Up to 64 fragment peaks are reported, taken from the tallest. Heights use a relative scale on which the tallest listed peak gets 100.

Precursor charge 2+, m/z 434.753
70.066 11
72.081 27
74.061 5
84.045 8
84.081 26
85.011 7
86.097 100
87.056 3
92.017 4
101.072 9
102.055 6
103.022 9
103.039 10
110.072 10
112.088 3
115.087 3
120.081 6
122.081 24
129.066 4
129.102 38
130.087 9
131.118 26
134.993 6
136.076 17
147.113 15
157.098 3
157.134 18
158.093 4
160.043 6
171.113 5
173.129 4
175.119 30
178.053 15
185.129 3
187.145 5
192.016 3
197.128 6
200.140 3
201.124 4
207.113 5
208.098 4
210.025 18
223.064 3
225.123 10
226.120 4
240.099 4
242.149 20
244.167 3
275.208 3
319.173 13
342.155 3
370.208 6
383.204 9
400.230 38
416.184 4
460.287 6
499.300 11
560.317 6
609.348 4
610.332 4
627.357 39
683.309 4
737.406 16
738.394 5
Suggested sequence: LQQVPQR
Conf.: fairly confident
Other candidates: none found
Monoisotopic mass: 867.4926 Da
Matched intensity: 47%
Cleavages seen: 4 of 6
Protein match: Pre-rRNA-processing protein FHL1 (FHL1, P39521)
Species: Saccharomyces cerevisiae
Measured neutral mass: 867.491 Da
Interpreted peaks: y1 175.12; y3 400.23; y4 499.30; y5 627.36; b2 242.15; b3 370.21; y1-NH3 158.09; y3-NH3 383.20; y5-NH3 610.33; y6-NH3 738.39; b2-NH3 225.12; int. VP 197.13; int. PQ 226.12; Imm-P 70.07; Imm-V 72.08; Imm-Q-NH3 84.05; Imm-L/I 86.10; Imm-Q 101.07; Imm-R-NH3 112.09

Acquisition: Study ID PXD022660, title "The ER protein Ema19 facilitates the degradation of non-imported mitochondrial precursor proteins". The study covers Chlamydomonas reinhardtii and Saccharomyces cerevisiae. Sample details: material: cell lysate; medium: full medium with 2% glucose; extract: GFP-Trap co-immunoprecipitation, on-bead tryptic digest. Enzyme: trypsin. The data come from Q Exactive HF. Multiply charged fragments may be listed at their singly charged m/z, since the data were charge-deconvoluted.